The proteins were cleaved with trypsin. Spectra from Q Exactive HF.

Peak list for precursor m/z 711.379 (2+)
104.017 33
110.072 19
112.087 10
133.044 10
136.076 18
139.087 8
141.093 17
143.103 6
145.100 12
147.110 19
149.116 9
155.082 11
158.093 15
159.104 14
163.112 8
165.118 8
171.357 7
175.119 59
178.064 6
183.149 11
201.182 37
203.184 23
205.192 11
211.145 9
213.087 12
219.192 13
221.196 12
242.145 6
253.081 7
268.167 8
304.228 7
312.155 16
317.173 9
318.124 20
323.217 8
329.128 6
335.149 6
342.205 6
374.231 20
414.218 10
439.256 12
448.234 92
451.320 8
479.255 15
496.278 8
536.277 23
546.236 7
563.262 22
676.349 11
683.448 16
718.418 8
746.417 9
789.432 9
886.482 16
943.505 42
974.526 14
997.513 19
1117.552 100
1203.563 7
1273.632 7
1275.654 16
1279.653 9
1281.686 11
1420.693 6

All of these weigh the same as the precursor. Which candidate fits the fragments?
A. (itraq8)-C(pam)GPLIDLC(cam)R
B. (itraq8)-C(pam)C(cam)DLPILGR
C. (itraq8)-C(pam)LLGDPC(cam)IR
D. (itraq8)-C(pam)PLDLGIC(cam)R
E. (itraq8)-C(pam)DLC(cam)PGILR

Answer: A ((itraq8)-C(pam)GPLIDLC(cam)R). The matched b and y ions number 12 for A, 3 for B, 5 for C, 6 for D and 3 for E.

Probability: 0.90
Peaks accounted for:
- immonium R-NH3, 112.087
- immonium C(cam), 133.044
- y(1)-NH3, 158.093
- y(1), 175.119
- GPL internal, 268.167
- y(2)-NH3, 318.124
- y(2), 335.149
- LID internal, 342.205
- PLID internal, 439.256
- y(3), 448.234
- b(1), 479.255
- b(2), 536.277
- y(4)-NH3, 546.236
- y(4), 563.262
- y(5), 676.349
- a(4), 718.418
- b(4), 746.417
- y(6), 789.432
- y(7), 886.482
- y(8), 943.505
- b(6), 974.526